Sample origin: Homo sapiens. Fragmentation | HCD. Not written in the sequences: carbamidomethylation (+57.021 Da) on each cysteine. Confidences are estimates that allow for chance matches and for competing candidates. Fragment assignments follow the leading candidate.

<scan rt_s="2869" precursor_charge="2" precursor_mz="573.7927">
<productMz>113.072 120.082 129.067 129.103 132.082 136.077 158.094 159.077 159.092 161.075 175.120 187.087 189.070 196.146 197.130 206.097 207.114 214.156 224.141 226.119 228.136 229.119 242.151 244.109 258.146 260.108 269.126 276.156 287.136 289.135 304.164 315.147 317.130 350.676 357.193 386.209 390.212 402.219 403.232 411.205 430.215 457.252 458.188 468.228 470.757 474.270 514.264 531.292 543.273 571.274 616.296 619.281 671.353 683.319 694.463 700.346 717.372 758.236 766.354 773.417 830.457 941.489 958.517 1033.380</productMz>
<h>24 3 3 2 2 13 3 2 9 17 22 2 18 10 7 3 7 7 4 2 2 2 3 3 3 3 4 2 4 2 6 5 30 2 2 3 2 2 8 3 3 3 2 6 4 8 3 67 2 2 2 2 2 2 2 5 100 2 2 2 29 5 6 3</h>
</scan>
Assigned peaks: y1+ +R at 175.120; y2+ +E at 304.164; y3+ +V at 403.232; y4+ +A at 474.270; y5+ +G at 531.292; y6+ +W at 717.372; y7+ +I at 830.457; y8+ +Q at 958.517; b2+ +GM at 189.070; b3+ +Q at 317.130; b4+ +I at 430.215; b5+ +W at 616.296; y1-NH3+ at 158.094; y2-NH3+ at 287.136; y3-NH3+ at 386.209; y5-NH3+ at 514.264; y6-NH3+ at 700.346; y6-NH3++ at 350.676; y8-NH3+ at 941.489; y8-H2O++ at 470.757; a2+ at 161.075; a3+ at 289.135; a4+ at 402.219; internal-GA at 129.067; internal-QI-CO at 214.156; internal-GAV at 228.136; internal-VE at 229.119; internal-QI at 242.151; internal-WG at 244.109; internal-MQ at 260.108; internal-WGA at 315.147; internal-IWG at 357.193; imm(W) at 159.092
Candidates:
* GMQIWGAVER - 0.99
Error: +5.0 ppm
Matched intensity: 76%
Cleavages seen: 8 of 9
Residues the ladder does not order: G1-M2